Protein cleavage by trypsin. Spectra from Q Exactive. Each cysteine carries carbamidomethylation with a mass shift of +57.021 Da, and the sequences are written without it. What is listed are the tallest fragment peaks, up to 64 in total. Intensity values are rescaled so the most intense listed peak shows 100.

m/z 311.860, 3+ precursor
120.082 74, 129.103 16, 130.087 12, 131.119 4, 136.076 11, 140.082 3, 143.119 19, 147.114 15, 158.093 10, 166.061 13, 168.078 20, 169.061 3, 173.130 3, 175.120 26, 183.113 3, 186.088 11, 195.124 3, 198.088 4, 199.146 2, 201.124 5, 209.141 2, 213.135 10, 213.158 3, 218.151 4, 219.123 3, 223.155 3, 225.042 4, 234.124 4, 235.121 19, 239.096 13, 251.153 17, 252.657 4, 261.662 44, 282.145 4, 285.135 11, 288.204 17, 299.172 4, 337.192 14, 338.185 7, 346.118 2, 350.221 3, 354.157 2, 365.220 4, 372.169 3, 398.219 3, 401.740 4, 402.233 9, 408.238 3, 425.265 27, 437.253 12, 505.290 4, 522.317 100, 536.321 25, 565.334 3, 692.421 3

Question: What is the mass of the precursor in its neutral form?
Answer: Multiplying (m/z − 1.00728) by 3 gives a neutral mass of 932.558 Da.

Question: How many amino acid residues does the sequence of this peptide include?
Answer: A total of 8 residues.

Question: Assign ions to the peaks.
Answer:
- 158.093: y1-NH3
- 175.120: y1
- 186.088: internal QG
- 213.135: y3++
- 223.155: internal HL-CO
- 235.121: internal PH
- 251.153: internal HL
- 261.662: y4++
- 282.145: b3-NH3
- 288.204: y2
- 299.172: b3
- 402.233: y7-NH3++
- 408.238: y3-NH3
- 425.265: y3
- 505.290: y4-NH3
- 522.317: y4
- 692.421: y6

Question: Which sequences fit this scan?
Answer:
#1 IQGIPHLR [secure, 99%]

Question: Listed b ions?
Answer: b3.

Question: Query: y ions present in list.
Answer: y1, y2, y3, y4 and y6.

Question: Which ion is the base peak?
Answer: Assignment for m/z 522.317: y4, i.e. the last 4 residues (PHLR), charge 1+.